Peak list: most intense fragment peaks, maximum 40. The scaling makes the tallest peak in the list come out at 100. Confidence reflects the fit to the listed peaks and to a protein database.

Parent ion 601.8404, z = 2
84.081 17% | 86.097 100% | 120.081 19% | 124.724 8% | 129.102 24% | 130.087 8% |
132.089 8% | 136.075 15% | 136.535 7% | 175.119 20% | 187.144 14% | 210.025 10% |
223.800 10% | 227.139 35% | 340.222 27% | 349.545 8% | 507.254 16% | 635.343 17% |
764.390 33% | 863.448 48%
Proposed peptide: (+42.01)-ALLVEKTSSGR
Posterior probability: 99%
Molecular formula: C51H91N15O18 | Calculated monoisotopic mass: 1201.6667 Da | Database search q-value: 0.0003 | Precursor neutral mass: 1201.666 Da
Annotation:
84.081 17% = immonium K-NH3 | 86.097 100% = immonium L/I | 120.081 19% = n/a | 124.724 8% = n/a | 129.102 24% = n/a | 130.087 8% = n/a |
132.089 8% = n/a | 136.075 15% = n/a | 136.535 7% = n/a | 175.119 20% = y1 | 187.144 14% = n/a | 210.025 10% = n/a |
223.800 10% = n/a | 227.139 35% = b2 | 340.222 27% = b3 | 349.545 8% = n/a | 507.254 16% = y5 | 635.343 17% = y6 |
764.390 33% = y7 | 863.448 48% = y8

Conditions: Source organism: Arabidopsis thaliana. Experimental condition: material: seedlings; time: 14 days; extract: anti-GFP co-immunoprecipitate. Peptides were produced with trypsin as the protease. MS/MS acquired on Q Exactive. Where isotope peaks gave a fragment's charge, it was converted to its singly charged m/z.